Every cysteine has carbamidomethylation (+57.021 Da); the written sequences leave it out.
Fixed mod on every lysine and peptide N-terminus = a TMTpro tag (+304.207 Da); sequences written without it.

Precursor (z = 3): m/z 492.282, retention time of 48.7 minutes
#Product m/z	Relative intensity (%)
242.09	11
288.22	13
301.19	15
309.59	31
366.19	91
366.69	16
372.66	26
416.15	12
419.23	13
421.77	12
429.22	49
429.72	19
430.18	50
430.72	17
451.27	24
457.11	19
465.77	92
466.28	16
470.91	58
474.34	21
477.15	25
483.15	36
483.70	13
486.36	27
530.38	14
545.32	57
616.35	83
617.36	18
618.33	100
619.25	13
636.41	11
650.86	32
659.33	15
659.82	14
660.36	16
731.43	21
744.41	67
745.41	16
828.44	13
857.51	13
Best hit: NAQIQAEQLR
Est. probability: 0.99
Molecular formula: C56[13C]7H108N18[15N]2O20 | Monoisotopic mass: 1473.8224 Da | Matched intensity: 59% | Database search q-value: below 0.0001 | Taxon: Streptomyces formicae | Order not fixed by the main ion series: A2-Q3
Fragment ions: 288.22 -> y2+ | 372.66 -> y6++ | 416.15 -> y3+ | 419.23 -> b1+ | 429.22 -> y7++ | 430.18 -> b5++ | 465.77 -> b6++ | 486.36 -> precursor-H2O+++ | 530.38 -> b7++ | 545.32 -> y4+ | 616.35 -> y5+ | 617.36 -> y5+ M+1 | 618.33 -> b3+ | 619.25 -> b3+ M+1 | 650.86 -> b9++ | 731.43 -> b4+ | 744.41 -> y6+ | 745.41 -> y6+ M+1 | 857.51 -> y7+

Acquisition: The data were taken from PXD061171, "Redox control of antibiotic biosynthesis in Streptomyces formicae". Source species: Streptomyces formicae. The sample: material: whole-cell biomass; medium: SFM agar; time: 5 days growth. Proteolytic enzyme: trypsin. These are CID spectra acquired on Orbitrap Eclipse. The fragment scans are low resolution (about ±0.5 m/z).